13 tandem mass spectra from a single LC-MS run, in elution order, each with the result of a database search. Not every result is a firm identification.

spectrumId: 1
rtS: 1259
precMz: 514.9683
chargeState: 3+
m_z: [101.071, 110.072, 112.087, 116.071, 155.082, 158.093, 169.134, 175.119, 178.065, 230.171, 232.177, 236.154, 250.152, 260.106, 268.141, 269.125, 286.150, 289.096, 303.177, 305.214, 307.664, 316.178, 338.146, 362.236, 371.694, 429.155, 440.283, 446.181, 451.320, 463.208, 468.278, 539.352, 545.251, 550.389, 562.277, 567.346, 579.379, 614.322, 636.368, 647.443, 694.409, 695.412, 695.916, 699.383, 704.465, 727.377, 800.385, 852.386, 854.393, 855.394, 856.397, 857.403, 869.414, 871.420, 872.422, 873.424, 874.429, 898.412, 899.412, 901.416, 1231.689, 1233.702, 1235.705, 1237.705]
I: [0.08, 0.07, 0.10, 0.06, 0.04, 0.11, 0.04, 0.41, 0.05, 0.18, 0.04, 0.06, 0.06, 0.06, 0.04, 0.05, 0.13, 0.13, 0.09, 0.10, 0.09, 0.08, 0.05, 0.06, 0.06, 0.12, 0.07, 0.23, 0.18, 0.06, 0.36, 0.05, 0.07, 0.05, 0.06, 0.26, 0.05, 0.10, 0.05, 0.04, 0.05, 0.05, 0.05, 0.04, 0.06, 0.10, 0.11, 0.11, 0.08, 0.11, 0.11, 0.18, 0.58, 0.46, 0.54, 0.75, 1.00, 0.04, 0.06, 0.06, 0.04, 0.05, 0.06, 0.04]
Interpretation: (+304.21)-GHDQPGPVK(+304.21), very likely, 90%
Elemental formula: C56[13C]14H113N15[15N]4O19
Calculated mass: 1541.8811 Da
Fragment annotation: 451.320 (y1); 550.389 (y2); 647.443 (y3); 704.465 (y4); 362.236 (b1); 250.152 (b2(2+)); 614.322 (b3); 307.664 (b3(2+)); 371.694 (b4(2+)); 101.071 (imm(Q)); 110.072 (imm(H)); 305.214 (whole tag)

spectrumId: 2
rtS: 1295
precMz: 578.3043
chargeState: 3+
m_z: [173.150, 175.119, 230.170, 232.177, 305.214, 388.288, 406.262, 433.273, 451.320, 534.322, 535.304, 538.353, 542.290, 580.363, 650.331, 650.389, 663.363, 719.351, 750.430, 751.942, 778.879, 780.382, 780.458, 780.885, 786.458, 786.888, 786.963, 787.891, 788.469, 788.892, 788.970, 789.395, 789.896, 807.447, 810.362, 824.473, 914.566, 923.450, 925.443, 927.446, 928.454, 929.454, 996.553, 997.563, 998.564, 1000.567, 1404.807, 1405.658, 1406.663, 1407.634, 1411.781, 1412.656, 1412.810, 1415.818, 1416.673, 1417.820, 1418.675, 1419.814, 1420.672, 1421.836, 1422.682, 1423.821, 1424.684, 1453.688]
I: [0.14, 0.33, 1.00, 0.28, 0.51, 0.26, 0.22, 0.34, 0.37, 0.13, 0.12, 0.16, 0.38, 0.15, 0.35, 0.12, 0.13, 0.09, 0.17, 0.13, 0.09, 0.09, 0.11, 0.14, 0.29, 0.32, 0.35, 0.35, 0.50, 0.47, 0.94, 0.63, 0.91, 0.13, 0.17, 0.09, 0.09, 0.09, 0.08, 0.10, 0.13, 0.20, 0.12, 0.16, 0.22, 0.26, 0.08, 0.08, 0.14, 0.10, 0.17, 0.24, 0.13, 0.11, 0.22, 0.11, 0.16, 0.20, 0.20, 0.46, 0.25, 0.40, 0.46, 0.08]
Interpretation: (+304.21)-TEDC(+57.02)VGC(+57.02)K(+304.21)R, very likely, 90%
Elemental formula: C58[13C]14H123N17[15N]4O23S2
Calculated mass: 1731.8893 Da
Fragment annotation: 175.119 (y1); 824.473 (y4); 542.290 (y6(2+)); 406.262 (b1); 535.304 (b2); 650.331 (b3); 810.362 (b4); 750.430 (y3-NH3); 807.447 (y4-NH3); 305.214 (whole tag)

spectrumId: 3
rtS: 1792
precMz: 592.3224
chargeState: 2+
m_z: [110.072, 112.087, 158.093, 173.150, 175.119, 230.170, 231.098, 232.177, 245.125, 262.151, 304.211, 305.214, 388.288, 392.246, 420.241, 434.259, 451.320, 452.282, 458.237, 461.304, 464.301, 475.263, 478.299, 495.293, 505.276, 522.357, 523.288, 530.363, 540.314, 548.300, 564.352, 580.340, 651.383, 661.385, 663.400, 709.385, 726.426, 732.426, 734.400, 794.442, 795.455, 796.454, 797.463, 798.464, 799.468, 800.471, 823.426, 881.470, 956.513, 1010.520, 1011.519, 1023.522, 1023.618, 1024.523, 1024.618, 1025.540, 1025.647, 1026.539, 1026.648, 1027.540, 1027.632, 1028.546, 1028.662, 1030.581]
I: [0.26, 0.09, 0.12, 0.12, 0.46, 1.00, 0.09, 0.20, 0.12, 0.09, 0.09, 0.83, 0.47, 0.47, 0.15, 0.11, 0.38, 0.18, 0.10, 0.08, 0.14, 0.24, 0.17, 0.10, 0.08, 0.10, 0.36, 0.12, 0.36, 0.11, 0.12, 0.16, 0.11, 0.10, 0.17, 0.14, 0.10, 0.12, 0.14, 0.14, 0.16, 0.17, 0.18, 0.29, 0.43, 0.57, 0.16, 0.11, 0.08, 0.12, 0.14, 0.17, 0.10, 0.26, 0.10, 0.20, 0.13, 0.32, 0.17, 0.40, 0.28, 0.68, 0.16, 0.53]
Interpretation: (+304.21)-FQENVSR, very likely, 90%
Elemental formula: C45[13C]7H83N13[15N]2O16
Calculated mass: 1182.6318 Da
Fragment annotation: 175.119 (y1); 262.151 (y2); 475.263 (y4); 452.282 (b1); 580.340 (b2); 709.385 (b3); 823.426 (b4); 158.093 (y1-NH3); 245.125 (y2-NH3); 458.237 (y4-NH3); 112.087 (imm(R-NH3)); 305.214 (whole tag)

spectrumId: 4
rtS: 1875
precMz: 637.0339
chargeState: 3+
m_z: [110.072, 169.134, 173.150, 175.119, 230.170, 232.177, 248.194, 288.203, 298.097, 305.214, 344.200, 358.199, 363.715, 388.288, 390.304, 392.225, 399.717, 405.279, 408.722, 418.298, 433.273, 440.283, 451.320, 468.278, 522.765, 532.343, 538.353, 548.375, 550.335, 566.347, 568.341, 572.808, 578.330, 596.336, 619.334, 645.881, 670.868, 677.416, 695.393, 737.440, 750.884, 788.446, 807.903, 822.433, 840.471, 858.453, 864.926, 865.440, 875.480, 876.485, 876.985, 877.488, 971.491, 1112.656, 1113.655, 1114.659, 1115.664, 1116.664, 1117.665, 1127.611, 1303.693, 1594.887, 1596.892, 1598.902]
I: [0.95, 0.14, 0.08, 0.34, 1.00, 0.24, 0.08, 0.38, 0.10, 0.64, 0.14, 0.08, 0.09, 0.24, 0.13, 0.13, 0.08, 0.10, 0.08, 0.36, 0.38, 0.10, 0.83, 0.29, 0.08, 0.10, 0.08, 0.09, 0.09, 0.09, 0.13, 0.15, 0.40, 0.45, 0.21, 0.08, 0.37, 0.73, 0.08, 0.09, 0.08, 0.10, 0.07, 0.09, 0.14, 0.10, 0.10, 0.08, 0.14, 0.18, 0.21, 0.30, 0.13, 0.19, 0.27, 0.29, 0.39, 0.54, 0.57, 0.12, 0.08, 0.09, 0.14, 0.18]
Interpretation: (+304.21)-QADK(+304.21)YEDK(+304.21), very likely, 90%
Elemental formula: C66[13C]21H140N14[15N]6O26
Calculated mass: 1908.0774 Da
Fragment annotation: 451.320 (y1); 566.347 (y2); 695.393 (y3); 858.453 (y4); 645.881 (y5(2+)); 433.273 (b1); 619.334 (b3); 405.279 (a1); 305.214 (whole tag)

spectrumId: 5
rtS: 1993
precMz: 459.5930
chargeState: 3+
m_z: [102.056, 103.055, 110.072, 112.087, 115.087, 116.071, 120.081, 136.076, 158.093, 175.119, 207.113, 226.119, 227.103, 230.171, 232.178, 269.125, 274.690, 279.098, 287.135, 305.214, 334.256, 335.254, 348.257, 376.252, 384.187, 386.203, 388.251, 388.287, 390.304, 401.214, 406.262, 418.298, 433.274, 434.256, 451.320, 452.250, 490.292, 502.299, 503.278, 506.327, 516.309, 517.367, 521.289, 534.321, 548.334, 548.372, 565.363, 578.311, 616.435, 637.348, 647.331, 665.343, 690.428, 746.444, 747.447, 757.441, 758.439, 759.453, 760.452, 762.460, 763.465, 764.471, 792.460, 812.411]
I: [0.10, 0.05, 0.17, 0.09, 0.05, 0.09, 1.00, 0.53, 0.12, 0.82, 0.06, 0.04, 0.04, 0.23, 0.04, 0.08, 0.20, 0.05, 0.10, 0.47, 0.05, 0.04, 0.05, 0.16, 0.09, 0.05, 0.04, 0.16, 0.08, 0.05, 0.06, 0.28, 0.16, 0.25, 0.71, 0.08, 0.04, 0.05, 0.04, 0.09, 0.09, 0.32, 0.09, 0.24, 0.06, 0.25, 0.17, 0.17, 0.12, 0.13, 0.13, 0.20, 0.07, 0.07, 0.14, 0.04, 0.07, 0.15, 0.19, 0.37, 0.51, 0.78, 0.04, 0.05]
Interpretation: (+304.21)-ESGSFNK(+304.21), near certain, 99%
Elemental formula: C48[13C]14H99N11[15N]4O19
Calculated mass: 1375.7593 Da
Fragment annotation: 451.320 (y1); 565.363 (y2); 434.256 (b1); 521.289 (b2); 578.311 (b3); 665.343 (b4); 812.411 (b5); 548.334 (y2-NH3); 503.278 (b2-H2O); 647.331 (b4-H2O); 406.262 (a1); 637.348 (a4); 102.056 (imm(E)); 120.081 (imm(F)); 305.214 (whole tag)

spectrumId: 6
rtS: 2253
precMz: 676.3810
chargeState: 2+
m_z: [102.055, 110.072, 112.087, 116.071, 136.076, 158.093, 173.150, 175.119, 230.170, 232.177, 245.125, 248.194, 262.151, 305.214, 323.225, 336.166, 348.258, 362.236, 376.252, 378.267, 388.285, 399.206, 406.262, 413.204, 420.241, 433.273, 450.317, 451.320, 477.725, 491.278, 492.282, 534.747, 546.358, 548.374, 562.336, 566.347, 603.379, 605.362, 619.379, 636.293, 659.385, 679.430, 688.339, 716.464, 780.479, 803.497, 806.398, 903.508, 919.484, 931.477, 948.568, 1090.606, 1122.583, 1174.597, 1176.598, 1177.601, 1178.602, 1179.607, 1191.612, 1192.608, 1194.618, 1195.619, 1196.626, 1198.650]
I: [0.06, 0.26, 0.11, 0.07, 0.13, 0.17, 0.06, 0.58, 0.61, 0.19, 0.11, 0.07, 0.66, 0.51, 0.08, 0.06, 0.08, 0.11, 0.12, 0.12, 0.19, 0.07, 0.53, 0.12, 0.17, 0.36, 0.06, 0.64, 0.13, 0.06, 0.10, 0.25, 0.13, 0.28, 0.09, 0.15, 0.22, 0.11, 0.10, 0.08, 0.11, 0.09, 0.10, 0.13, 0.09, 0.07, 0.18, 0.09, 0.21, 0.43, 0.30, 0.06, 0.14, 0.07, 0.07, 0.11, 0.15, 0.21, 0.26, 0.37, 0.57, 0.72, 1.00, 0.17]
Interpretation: (+304.21)-QLGLSSAESR, near certain, 99%
Elemental formula: C50[13C]7H99N15[15N]2O20
Calculated mass: 1350.7428 Da
Fragment annotation: 175.119 (y1); 262.151 (y2); 636.293 (y6); 806.398 (y8); 919.484 (y9); 433.273 (b1); 546.358 (b2); 603.379 (b3); 716.464 (b4); 803.497 (b5); 1090.606 (b8); 158.093 (y1-NH3); 245.125 (y2-NH3); 102.055 (imm(E)); 112.087 (imm(R-NH3)); 305.214 (whole tag)

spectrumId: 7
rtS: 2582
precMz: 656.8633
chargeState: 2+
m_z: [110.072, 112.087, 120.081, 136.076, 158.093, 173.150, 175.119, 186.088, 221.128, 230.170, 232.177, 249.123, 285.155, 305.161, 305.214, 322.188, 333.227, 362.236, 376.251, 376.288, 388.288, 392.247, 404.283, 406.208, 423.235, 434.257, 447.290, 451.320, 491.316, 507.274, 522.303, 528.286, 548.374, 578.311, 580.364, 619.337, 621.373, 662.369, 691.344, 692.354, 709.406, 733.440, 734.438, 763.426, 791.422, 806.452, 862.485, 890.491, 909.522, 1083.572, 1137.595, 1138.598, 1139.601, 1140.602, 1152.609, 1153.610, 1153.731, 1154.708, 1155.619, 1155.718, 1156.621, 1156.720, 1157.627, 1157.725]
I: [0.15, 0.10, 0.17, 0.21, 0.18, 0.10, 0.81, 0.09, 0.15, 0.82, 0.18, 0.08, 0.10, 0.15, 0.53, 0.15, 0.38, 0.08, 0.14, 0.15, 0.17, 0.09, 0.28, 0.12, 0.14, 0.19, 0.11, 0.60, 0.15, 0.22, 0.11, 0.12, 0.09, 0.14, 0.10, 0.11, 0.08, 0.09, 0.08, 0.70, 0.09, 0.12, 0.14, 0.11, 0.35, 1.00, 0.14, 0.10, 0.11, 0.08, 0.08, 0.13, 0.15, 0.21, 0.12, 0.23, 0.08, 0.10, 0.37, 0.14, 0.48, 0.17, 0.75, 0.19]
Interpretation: (+304.21)-SDANVVTFR, near certain, 99%
Elemental formula: C51[13C]7H94N14[15N]2O18
Calculated mass: 1311.7108 Da
Fragment annotation: 175.119 (y1); 322.188 (y2); 423.235 (y3); 522.303 (y4); 621.373 (y5); 806.452 (y7); 392.247 (b1); 507.274 (b2); 578.311 (b3); 692.354 (b4); 791.422 (b5); 890.491 (b6); 1138.598 (b8); 158.093 (y1-NH3); 305.161 (y2-NH3); 406.208 (y3-NH3); 763.426 (a5); 285.155 (internal ANV); 112.087 (imm(R-NH3)); 120.081 (imm(F)); 305.214 (whole tag); 1139.601 (b8 isotope)

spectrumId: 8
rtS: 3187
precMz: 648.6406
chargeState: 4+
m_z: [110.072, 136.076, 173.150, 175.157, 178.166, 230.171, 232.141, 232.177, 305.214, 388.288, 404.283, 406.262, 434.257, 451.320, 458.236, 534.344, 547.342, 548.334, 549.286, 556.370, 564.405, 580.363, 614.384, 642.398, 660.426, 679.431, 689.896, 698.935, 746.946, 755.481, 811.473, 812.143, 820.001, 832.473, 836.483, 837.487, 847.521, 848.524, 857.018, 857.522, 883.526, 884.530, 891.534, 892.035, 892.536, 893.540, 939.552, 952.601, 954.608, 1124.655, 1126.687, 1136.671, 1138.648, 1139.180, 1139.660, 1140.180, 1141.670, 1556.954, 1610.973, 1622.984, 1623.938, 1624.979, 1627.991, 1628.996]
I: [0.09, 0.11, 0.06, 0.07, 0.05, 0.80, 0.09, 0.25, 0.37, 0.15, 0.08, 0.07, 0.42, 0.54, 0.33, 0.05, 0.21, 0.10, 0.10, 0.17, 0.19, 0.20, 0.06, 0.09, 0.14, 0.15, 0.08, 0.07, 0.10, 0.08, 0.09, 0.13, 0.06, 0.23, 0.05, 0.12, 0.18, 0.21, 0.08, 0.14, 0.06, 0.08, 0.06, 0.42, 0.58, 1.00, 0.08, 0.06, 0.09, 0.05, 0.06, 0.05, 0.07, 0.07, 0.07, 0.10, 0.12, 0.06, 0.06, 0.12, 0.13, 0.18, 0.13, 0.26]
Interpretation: (+304.21)-ENIEK(+304.21)DIEK(+304.21)EK(+304.21), very likely, 85% / none of these, long shot, 15%
Elemental formula: C90[13C]28H199N19[15N]8O35
Calculated mass: 2590.5324 Da
Fragment annotation: 451.320 (y1); 580.363 (y2); 434.257 (b1); 406.262 (a1); 305.214 (whole tag)

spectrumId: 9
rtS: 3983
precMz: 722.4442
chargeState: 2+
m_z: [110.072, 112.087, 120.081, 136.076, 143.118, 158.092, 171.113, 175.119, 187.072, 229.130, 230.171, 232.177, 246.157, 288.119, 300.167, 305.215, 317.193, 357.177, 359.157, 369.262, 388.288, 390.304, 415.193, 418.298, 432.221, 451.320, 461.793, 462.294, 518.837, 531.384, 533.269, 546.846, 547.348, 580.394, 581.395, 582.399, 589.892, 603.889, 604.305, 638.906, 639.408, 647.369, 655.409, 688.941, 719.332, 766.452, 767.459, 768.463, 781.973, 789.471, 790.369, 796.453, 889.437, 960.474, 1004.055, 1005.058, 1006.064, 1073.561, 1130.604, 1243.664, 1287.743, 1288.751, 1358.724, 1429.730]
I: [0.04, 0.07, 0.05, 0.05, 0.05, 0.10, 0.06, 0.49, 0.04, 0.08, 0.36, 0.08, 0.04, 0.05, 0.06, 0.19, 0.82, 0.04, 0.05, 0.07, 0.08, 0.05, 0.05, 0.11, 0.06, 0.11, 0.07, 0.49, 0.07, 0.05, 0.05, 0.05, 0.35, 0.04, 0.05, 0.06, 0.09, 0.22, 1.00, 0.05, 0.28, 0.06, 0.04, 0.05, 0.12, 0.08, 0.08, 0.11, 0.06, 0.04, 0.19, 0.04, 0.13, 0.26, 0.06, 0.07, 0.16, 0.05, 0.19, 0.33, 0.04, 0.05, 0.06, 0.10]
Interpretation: (+304.21)-LIEEGFK(+304.21), toss-up, 60% / (+304.21)-LLGSGGFGK(+304.21), long shot, 25% / none of these, long shot, 15%
Another sequence also explains some of the peaks.
Fragment annotation for the leading candidate: 451.320 (y1); 655.409 (y3); 418.298 (b1); 531.384 (b2); 789.471 (b4); 390.304 (a1); 120.081 (imm(F)); 305.215 (whole tag)

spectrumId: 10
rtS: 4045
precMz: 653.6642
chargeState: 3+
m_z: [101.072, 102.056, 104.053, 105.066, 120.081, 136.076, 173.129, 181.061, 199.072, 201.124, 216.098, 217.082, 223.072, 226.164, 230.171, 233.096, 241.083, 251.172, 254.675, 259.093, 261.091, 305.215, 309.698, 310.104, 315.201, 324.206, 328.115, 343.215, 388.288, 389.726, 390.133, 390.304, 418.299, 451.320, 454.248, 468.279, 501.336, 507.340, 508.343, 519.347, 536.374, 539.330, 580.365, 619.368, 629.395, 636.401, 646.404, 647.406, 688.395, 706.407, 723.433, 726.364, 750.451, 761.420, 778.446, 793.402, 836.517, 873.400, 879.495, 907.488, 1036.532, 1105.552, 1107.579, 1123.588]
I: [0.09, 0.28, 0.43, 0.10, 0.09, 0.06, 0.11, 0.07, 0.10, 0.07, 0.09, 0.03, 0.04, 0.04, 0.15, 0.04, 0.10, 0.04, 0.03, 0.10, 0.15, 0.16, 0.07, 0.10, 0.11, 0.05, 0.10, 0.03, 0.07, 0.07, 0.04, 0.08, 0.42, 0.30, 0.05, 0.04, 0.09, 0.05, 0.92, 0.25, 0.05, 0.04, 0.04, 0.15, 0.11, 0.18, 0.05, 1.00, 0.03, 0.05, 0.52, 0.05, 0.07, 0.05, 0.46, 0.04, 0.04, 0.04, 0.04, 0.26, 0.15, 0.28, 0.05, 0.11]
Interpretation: (+304.21)-YEEM(+15.99)VEFMEK(+304.21), very likely, 85% / (+304.21)-YEEMVEFM(+15.99)EK(+304.21), long shot, 5%
The fragments leave the site open.
Elemental formula: C75[13C]14H137N13[15N]4O27S2
Calculated mass: 1957.9662 Da
Fragment annotation for the leading candidate: 451.320 (y1); 226.164 (y1(2+)); 580.365 (y2); 468.279 (b1); 726.364 (b3); 873.400 (b4); 102.056 (imm(E)); 104.053 (imm(M)); 120.081 (imm(F)); 136.076 (imm(Y)); 305.215 (whole tag)
Looks chimeric with: (+304.21)-ITQMEESISQGK(+304.21) (3+, m/z 653.70): 508.343 (y2); 519.347 (b2); 636.401 (y3); 647.406 (b3); 723.433 (y4); 778.446 (b4); 836.517 (y5); 907.488 (b5); 1036.532 (b6)

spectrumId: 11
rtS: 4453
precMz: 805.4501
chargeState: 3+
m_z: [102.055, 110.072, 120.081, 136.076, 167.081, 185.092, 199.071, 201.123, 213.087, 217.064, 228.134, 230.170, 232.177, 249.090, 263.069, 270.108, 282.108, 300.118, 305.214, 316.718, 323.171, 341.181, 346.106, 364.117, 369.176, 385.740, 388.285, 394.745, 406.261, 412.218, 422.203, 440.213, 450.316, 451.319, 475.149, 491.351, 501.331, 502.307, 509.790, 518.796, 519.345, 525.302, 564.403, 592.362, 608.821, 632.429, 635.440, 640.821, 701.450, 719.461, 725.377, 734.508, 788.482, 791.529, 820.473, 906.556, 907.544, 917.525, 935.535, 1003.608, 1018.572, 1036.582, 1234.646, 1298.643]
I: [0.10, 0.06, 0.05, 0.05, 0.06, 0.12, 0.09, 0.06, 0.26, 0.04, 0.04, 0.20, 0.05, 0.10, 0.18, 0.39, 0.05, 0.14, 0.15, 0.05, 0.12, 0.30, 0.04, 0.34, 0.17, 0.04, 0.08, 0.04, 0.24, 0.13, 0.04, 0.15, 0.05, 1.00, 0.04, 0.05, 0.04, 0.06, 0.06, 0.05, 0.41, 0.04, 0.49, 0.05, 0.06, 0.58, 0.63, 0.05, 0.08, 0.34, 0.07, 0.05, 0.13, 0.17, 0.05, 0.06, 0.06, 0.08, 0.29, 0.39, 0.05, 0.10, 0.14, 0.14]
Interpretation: (+304.21)-TILSSETM(+15.99)DIPDGVAIK(+304.21), near certain, 99%
Elemental formula: C93[13C]14H182N20[15N]4O35S
Calculated mass: 2413.3271 Da
Fragment annotation: 451.319 (y1); 564.403 (y2); 635.440 (y3); 734.508 (y4); 791.529 (y5); 906.556 (y6); 1003.608 (y7); 502.307 (y7(2+)); 406.261 (b1); 519.345 (b2); 632.429 (b3); 719.461 (b4); 935.535 (b6); 1036.582 (b7); 1298.643 (b9); 501.331 (b2-H2O); 701.450 (b4-H2O); 788.482 (b5-H2O); 917.525 (b6-H2O); 1018.572 (b7-H2O); 1234.646 (b9-CH4SO); 491.351 (a2); 907.544 (a6); 185.092 (internal PD-CO); 201.123 (internal LS); 213.087 (internal PD); 228.134 (internal GVA); 249.090 (internal TM(+15.99)); 263.069 (internal M(+15.99)D); 270.108 (internal PDG); 346.106 (internal TM(+15.99)D-H2O); 364.117 (internal TM(+15.99)D); 369.176 (internal PDGV); 440.213 (internal PDGVA); 102.055 (imm(E)); 305.214 (whole tag)

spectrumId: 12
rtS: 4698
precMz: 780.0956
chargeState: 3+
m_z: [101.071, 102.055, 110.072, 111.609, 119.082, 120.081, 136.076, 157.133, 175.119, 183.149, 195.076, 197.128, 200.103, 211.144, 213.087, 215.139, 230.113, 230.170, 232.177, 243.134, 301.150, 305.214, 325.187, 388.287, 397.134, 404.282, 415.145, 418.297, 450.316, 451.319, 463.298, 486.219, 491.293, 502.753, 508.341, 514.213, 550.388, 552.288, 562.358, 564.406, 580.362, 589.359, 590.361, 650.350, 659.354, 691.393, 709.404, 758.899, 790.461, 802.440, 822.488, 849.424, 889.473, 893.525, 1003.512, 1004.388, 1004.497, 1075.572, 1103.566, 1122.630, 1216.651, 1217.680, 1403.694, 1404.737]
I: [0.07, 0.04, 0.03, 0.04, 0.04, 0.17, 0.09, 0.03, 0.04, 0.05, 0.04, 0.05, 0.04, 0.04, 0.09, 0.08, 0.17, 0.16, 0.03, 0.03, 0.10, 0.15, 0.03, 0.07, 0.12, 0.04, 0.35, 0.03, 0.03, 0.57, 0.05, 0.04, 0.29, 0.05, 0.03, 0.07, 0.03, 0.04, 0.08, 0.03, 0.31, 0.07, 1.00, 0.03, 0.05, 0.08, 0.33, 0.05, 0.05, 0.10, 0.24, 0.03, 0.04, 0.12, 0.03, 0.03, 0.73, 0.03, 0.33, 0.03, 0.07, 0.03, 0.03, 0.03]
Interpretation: (+304.21)-WVPDSDVITQALEEK(+304.21), near certain, 99%
Elemental formula: C93[13C]14H170N20[15N]4O33
Calculated mass: 2337.2713 Da
Fragment annotation: 451.319 (y1); 580.362 (y2); 709.404 (y3); 822.488 (y4); 893.525 (y5); 1122.630 (y7); 491.293 (b1); 590.361 (b2); 802.440 (b4); 889.473 (b5); 1004.497 (b6); 1103.566 (b7); 1216.651 (b8); 691.393 (y3-H2O); 463.298 (a1); 1075.572 (a7); 197.128 (internal VP); 200.103 (internal QA); 213.087 (internal PD); 215.139 (internal IT); 230.113 (internal TQ); 243.134 (internal LE); 301.150 (internal TQA); 415.145 (internal PDSD); 514.213 (internal PDSDV); 101.071 (imm(Q)); 102.055 (imm(E)); 305.214 (whole tag)

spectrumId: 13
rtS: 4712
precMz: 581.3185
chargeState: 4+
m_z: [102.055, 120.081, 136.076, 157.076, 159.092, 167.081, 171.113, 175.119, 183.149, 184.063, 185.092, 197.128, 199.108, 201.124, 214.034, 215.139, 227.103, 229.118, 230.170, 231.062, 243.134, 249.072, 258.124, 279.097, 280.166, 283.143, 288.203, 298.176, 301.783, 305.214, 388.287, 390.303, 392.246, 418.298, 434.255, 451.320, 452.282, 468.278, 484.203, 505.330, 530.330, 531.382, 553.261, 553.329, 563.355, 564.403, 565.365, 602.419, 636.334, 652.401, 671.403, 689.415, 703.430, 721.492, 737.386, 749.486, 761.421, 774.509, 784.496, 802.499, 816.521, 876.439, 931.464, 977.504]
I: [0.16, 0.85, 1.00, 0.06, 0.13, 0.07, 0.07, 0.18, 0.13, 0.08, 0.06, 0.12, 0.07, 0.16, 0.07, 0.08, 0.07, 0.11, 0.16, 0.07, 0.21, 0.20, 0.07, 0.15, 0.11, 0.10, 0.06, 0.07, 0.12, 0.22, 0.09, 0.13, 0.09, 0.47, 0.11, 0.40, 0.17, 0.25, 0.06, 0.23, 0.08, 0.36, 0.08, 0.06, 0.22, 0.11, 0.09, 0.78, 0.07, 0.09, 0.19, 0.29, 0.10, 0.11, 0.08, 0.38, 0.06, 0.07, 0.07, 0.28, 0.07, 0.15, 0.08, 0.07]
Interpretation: (+304.21)-FLSVTEPSLLGDGGDLEIR, very likely, 90%
Elemental formula: C97[13C]7H169N23[15N]2O34
Calculated mass: 2321.2439 Da
Fragment annotation: 175.119 (y1); 288.203 (y2); 530.330 (y4); 452.282 (b1); 565.365 (b2); 652.401 (b3); 102.055 (imm(E)); 120.081 (imm(F)); 305.214 (whole tag)

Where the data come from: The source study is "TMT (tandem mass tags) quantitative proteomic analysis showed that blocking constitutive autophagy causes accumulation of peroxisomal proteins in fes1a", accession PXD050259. Source species: Arabidopsis thaliana. Conditions of this sample: material: seedlings; medium: MS solid medium. Enzymatic digestion was performed using trypsin. Acquisition: HCD on Q Exactive HF.